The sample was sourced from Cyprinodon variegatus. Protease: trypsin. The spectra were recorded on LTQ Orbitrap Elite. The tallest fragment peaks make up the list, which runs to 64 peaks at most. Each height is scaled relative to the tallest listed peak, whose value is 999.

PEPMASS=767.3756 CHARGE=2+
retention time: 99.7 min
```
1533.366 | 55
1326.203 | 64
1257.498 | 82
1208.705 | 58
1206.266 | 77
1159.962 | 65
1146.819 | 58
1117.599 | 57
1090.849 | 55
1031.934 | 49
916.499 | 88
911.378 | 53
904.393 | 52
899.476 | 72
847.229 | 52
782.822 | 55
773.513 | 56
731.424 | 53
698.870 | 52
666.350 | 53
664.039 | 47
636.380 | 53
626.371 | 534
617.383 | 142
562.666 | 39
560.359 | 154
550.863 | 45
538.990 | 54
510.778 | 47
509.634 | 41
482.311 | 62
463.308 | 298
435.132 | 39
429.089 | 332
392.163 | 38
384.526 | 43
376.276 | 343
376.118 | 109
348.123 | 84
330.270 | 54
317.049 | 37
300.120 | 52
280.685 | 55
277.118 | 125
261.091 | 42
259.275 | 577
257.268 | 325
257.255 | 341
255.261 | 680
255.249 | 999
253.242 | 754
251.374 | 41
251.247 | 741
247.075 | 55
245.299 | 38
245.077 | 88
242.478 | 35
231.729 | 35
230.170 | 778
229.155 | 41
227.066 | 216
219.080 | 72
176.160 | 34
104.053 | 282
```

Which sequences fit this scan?
(+42.01)-SDMELGQNGPSK(+229.16), almost certain

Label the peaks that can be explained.
immonium M: 104.05
b2-H2O: 227.07
cleaved tag: 230.17
b2: 245.08
a3: 348.12
b3: 376.12
y1: 376.28
y2: 463.31
y3: 560.36
y4: 617.38
y5: 731.42
y7-NH3: 899.48
y7: 916.50